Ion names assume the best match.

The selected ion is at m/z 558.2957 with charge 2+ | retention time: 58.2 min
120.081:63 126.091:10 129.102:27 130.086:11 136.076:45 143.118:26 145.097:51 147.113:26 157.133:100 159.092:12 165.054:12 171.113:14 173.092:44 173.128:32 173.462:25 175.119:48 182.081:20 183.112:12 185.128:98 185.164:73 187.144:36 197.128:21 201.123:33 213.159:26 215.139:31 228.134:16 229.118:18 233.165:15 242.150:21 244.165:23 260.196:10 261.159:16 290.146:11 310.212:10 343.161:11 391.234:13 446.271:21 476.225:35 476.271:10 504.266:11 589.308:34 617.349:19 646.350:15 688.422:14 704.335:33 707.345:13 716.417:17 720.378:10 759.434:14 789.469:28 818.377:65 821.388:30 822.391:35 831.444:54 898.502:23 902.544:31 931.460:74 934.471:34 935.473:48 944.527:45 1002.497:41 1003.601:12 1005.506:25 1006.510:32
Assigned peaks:
m/z 175.119: y1
m/z 290.146: y2
m/z 476.225: y3
m/z 589.308: y4
m/z 704.335: y5
m/z 818.377: y6
m/z 931.460: y7
m/z 1002.497: y8
m/z 185.128: b2
m/z 157.133: a2
m/z 343.161: int(LND)
m/z 159.092: W immonium
Best candidate: IALNDIWDR - 50%; else IALNDLWDR - 50%
Neutral mass: 1114.577 Da

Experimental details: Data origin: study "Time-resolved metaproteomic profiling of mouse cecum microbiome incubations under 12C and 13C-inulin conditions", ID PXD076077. enzyme=trypsin. These are HCD spectra acquired on Orbitrap Fusion.